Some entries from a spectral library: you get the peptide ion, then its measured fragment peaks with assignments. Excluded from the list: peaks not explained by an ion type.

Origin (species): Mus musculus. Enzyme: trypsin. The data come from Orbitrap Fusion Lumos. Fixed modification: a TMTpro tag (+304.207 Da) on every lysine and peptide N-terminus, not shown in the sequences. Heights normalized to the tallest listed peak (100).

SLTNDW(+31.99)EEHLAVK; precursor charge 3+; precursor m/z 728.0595
(110.0708,100) imm(H)
(621.4250,99) y3
(451.3192,96) y1
(1311.6018,58) b8
(734.5087,46) y4
(550.3883,37) y2
(1448.6604,35) b9
(835.4478,30) b5
(1420.6676,30) a9
(1182.5631,22) b7
(305.2142,21) whole tag
(606.3781,20) b3
(223.1552,17) internal HL-CO
(1561.7423,16) b10
(720.4151,14) b4
(505.3308,14) b2
(1632.7803,12) b11
(392.2456,12) b1
(1283.6128,12) a8
(1053.5134,11) b6
(249.0977,11) internal EH-H2O
(871.5655,11) y5
(982.5942,10) y6-H2O
(267.1086,10) internal EH
(322.1872,7) internal HLA
(251.1508,6) internal HL
(436.2860,6) y5 2+
(259.0938,6) internal EE
Conf.: 0.90

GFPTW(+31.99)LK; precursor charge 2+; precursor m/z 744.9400
(451.3196,100) y1
(980.5728,72) y5
(509.3036,71) b2
(305.2141,57) whole tag
(481.3085,43) a2
(362.2353,41) b1
(765.4445,24) y3-NH3
(925.4725,24) b5
(564.4037,22) y2
(735.9287,20) parent-H2O 2+
(782.4708,16) y3
(120.0803,15) imm(F)
(1127.6396,14) y6
(707.4015,13) b4
(883.5223,8) y4
(199.1068,7) internal PT
Conf.: 0.90

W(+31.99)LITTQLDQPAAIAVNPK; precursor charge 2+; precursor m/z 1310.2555
(548.3735,100) y2
(749.4526,29) b3
(662.4165,27) y3
(636.3697,25) b2
(1307.7123,19) b8
(832.5173,18) y5
(850.5017,17) b4
(451.3208,15) y1
(523.2830,14) b1
(1435.7753,13) b9
(933.5345,11) b5-H2O
(608.3718,10) a2
(1079.6068,9) b6
(240.1352,6) internal PAA
Conf.: 0.90